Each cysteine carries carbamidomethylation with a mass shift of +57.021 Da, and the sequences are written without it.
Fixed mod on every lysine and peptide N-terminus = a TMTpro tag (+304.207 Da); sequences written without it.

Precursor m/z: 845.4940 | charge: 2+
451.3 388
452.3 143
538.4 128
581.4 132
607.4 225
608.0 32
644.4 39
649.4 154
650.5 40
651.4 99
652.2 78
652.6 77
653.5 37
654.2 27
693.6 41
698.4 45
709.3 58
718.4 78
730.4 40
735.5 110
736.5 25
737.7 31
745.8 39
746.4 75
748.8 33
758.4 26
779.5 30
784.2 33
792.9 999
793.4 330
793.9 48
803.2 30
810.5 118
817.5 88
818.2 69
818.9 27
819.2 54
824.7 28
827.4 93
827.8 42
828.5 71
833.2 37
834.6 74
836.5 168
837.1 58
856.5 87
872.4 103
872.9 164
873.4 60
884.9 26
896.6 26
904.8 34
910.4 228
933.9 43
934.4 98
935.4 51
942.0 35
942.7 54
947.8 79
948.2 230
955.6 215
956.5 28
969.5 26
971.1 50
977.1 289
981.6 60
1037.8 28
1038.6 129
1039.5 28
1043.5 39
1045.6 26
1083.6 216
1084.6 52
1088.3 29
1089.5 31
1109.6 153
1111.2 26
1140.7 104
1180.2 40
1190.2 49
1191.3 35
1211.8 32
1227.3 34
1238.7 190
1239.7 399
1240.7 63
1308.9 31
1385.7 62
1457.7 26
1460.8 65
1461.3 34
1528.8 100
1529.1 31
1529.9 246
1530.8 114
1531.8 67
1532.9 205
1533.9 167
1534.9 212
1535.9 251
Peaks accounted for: 451.3 is y1 +K, 607.4 is y3 +GV, 735.5 is y4 +Q, 834.6 is y5 +V, 981.6 is y6 +F, 1038.6 is y7 +G, 1109.6 is y8 +A, 1238.7 is y9 +E, 452.3 is b1 +F, 581.4 is b2 +E, 709.3 is b4 +AG, 856.5 is b5 +F, 955.6 is b6 +V, 1083.6 is b7 +Q, 1140.7 is b8 +G, 1239.7 is b9 +V, 817.5 is y5-17, 836.5 is prec-18^2+, 736.5 is y4 isotope, 956.5 is b6 isotope, 1039.5 is y7 isotope, 1084.6 is b7 isotope, 1240.7 is b9 isotope
Suggested sequence: FEAGFVQGVK
Assignment confidence: 99%
PTMs: only the fixed ones
Molecular formula: C67[13C]14H126N14[15N]4O20
Theoretical neutral mass: 1688.9747 Da
Error: -0.7 ppm
Matched intensity: 32%
Bond coverage: 9 of 9
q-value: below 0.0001
Order taken from the database: none

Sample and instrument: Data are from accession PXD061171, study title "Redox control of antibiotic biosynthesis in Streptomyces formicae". The sample was prepared from Streptomyces formicae. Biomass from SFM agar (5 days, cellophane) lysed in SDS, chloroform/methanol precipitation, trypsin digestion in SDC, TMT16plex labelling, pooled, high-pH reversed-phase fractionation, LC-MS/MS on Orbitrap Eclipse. The sample: material: whole-cell biomass; medium: SFM agar; time: 5 days growth. Digestion of the proteins employed trypsin. Acquired on Orbitrap Eclipse with CID. Fragment tolerance: 0.5 m/z.